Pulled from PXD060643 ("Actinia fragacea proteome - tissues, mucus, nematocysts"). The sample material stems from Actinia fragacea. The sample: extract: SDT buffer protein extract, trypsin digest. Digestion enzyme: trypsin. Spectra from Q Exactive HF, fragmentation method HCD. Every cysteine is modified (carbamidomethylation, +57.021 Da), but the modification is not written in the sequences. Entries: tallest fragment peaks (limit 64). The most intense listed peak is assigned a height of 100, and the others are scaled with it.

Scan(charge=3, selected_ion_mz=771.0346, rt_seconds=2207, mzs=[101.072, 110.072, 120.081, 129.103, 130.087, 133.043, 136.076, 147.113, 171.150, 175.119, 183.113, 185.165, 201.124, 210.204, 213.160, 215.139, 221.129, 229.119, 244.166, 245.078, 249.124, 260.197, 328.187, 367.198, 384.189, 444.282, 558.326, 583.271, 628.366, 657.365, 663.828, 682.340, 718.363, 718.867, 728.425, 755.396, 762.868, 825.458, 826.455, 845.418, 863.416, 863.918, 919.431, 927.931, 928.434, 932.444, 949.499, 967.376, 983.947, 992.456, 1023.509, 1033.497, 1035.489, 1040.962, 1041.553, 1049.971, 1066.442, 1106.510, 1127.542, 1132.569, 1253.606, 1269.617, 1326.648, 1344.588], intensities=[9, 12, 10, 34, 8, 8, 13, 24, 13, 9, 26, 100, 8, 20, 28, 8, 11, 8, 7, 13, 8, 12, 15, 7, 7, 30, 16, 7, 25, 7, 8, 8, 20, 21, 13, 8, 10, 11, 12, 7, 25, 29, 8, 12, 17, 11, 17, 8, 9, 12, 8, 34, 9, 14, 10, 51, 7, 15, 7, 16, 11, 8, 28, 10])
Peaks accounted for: none
Putative peptide: not identified